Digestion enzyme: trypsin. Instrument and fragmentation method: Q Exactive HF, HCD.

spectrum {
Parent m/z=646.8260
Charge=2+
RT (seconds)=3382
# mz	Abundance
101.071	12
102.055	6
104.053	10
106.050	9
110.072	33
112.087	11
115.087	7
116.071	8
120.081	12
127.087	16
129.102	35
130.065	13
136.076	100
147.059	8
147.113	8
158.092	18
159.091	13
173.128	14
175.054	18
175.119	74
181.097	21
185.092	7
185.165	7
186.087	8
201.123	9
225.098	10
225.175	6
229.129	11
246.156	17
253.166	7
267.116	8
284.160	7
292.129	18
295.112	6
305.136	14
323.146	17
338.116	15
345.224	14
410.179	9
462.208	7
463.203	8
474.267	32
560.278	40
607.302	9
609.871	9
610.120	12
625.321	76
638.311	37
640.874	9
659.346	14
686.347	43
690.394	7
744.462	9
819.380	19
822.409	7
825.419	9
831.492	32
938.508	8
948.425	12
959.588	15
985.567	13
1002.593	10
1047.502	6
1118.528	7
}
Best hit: [Carbamyl]-MYLRPDEVAR
Confidence: 0.90
Runners-up: none
Modifications: carbamylation on the N-terminus
Precursor mass error: +2.4 ppm
Explained intensity: 44%
Backbone bonds with an ion: 7 of 9
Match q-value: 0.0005
Precursor neutral mass: 1291.637 Da
Annotation: 102.055 E immonium | 104.053 M immonium | 112.087 R-NH3 immonium | 136.076 Y immonium | 147.059 a1 | 158.092 y1-NH3 | 175.054 b1 | 175.119 y1 | 229.129 y2-NH3 | 246.156 y2 | 338.116 b2 | 345.224 y3 | 474.267 y4 | 607.302 b4 | 638.311 precursor-NH3²⁺ | 686.347 y6 | 819.380 b6 | 825.419 y7-NH3 | 938.508 y8-NH3 | 948.425 b7 | 1047.502 b8 | 1118.528 b9